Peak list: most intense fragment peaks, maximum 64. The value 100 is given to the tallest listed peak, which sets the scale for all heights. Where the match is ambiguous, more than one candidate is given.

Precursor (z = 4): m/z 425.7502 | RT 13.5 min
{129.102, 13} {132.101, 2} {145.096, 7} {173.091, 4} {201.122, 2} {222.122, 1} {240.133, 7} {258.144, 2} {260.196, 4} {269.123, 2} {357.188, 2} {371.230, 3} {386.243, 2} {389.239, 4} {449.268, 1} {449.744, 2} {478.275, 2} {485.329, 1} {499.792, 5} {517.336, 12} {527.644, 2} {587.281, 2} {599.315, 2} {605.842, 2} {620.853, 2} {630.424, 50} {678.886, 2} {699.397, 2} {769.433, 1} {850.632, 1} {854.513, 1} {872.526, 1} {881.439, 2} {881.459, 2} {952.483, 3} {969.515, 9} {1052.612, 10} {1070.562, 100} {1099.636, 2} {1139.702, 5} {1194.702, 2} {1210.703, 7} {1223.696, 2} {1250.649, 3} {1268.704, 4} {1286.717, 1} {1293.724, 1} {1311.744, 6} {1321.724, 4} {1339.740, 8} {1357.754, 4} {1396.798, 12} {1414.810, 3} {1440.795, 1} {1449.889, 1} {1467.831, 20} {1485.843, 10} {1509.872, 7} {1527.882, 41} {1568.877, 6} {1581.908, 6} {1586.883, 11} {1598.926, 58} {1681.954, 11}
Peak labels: {"1070.562": "b9", "1598.926": "y13", "630.424": "y5", "1527.882": "y12", "517.336": "y4", "240.133": "KE-H2O internal", "1509.872": "y12-H2O", "145.096": "a2", "1311.744": "b11", "1568.877": "b13", "1581.908": "y13-NH3", "260.196": "y2", "389.239": "y3", "173.091": "b2", "371.230": "y3-H2O", "258.144": "KE internal", "587.281": "b5", "132.101": "y1", "478.275": "b8++", "357.188": "AER internal", "386.243": "KEK internal", "1440.795": "b12", "1293.724": "b11-H2O"}
Peptide matches:
#1 TAEREIVRDIKEKL 99%
Molecular formula: C73H130N22O24
Calculated mass: 1698.9628 Da
Mass error: +5.2 ppm
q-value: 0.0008
Measured neutral mass: 1698.972 Da

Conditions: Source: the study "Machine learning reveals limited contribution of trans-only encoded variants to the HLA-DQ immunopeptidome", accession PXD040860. Species sampled: Homo sapiens. Conditions of this sample: run type: fraction series; strain: IHW09061; material: HLA-homozygous B lymphoblastoid cells; medium: RPMI with 15% fetal bovine serum and sodium pyruvate; extract: HLA-DQ-bound peptides (SPVL3 antibody affinity eluate); fraction: RP-HPLC fraction 21. There was no protease digestion in this experiment. Acquisition instrument: TripleTOF 5600.